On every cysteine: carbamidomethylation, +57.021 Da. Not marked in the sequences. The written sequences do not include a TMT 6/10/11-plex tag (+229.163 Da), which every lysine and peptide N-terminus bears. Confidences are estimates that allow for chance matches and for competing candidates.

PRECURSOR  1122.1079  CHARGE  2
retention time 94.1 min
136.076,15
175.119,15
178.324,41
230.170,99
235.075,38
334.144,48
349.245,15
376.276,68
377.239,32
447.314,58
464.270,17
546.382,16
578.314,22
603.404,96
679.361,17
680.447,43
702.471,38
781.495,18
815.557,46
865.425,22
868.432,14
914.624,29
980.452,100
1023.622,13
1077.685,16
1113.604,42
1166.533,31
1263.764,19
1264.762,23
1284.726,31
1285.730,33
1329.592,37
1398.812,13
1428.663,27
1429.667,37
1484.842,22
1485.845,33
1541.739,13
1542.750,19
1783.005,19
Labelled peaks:
376.276,y1
447.314,y2
546.382,y3
603.404,y4
702.471,y5
815.557,y6
914.624,y7
1077.685,y8
1263.764,y9
377.239,b1
464.270,b2
578.314,b3
679.361,b4
865.425,b6
980.452,b7
1166.533,b8
1329.592,b9
1428.663,b10
1541.739,b11
349.245,a1
1113.604,p-17^2
136.076,imm Y
230.170,tag ion
1264.762,y9 isotope
1429.667,b10 isotope
1542.750,b11 isotope
First choice: FSNTGEDWYVLVGVAK [confident, 99%]
Modifications: only the fixed ones | Elemental formula: C99[13C]8H161N21[15N]2O29 | Precursor error: -1.2 ppm | Explained intensity: 71% | Protein match: Splicing factor 3B subunit 3 (SF3B3, Q15393) | Location: 896-911 | Taxon: Homo sapiens | Observed mass: 2242.201 Da

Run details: This sample is of Homo sapiens origin. Experimental condition: material: cultured cells. The digesting enzyme was trypsin. Precursors were fragmented using HCD; instrument: Orbitrap Fusion Lumos.